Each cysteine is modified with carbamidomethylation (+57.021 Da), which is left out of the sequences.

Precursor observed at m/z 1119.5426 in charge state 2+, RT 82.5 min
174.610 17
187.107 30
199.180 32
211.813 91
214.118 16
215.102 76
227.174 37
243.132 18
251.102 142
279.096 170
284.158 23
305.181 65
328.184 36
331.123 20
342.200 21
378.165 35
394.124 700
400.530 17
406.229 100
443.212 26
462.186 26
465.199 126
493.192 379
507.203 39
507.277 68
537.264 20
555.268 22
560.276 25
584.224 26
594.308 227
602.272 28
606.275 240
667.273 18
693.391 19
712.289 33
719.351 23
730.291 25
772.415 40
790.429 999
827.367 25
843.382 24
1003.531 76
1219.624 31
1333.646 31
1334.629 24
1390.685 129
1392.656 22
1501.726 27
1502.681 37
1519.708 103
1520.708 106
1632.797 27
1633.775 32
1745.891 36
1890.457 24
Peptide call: DYDVLIEGNTDNVPVSTTSAK (99%)
Modified residues: none | Elemental formula: C95H152N24O38 | Precursor mass error: +0.3 ppm | Backbone bonds with an ion: 14 of 20 | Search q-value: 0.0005
Ions assigned: 790.429 y8+, 394.124 b3+, 493.192 b4+, 606.275 b5+, 594.308 y6+, 279.096 b2+, 251.102 a2+, 1390.685 y14+, 465.199 a4+, 1520.708 y15+ M+1, 1519.708 y15+, 406.229 y4+, 1003.531 y10+, 215.102 int. DV, 507.277 y5+, 305.181 y3+, 772.415 y8-H2O+, 227.174 int. LI, 1502.681 y15-NH3+, 1745.891 y17+, 328.184 int. DVL, 378.165 int. YDV, 1633.775 y16+ M+1, 199.180 int. LI-CO, 1219.624 y12+, 1333.646 y13+, 187.107 int. VS, 1632.797 y16+, 1501.726 y15-H2O+, 1334.629 y13+ M+1, 719.351 b6+, 284.158 int. PVS, 331.123 int. NTD, 243.132 int. IE, 214.118 int. NV

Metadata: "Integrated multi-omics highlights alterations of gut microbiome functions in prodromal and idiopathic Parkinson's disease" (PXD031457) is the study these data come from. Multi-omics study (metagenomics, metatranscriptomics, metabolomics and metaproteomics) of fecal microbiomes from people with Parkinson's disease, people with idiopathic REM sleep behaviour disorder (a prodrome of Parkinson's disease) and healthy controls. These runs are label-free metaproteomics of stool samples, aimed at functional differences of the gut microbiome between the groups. Recorded for this sample: organism: human gut metagenome; material: feces. Enzyme used for proteolysis: trypsin. Source instrument: Q Exactive HF.